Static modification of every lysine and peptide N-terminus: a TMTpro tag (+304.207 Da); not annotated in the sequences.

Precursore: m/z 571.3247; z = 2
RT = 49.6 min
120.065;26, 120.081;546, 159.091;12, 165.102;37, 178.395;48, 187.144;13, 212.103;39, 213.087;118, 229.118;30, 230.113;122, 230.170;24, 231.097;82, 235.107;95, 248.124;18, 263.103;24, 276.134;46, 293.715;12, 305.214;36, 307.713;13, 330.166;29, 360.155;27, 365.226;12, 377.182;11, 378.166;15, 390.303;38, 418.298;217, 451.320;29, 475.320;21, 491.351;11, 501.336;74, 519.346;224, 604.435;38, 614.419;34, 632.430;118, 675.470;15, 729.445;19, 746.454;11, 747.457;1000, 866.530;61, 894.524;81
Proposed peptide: LTLDFQT
Conf.: 0.99
Modifications: only the fixed ones
Chemical formula: C46[13C]7H85N9[15N]2O16
Monoisotopic mass: 1140.6351 Da
Mass error: -0.2 ppm
Cleavage: one end was not made by the enzyme
Peaks accounted for:
747.457  b4
120.081  immonium F
519.346  b2
418.298  b1
230.113  y2-H2O
632.430  b3
235.107  int(DF-CO)
231.097  y2-NH3
894.524  b5
501.336  b2-H2O
866.530  a5
276.134  int(FQ)
390.303  a1
604.435  a3
305.214  intact tag
614.419  b3-H2O
229.118  int(LD)
330.166  int(TLD)
120.065  y1
263.103  int(DF)
729.445  b4-H2O
248.124  y2
378.166  y3-NH3
377.182  y3-H2O
491.351  a2

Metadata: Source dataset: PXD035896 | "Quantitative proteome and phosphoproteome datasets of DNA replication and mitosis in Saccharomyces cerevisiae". Organism(s): Saccharomyces cerevisiae. Sample conditions: strain: W303; material: cells; genotype: wild type; medium: YEPD (yeast extract, peptone, glucose); method: TMT isobaric labelling. Protease used: trypsin. Ion dissociation was performed by HCD.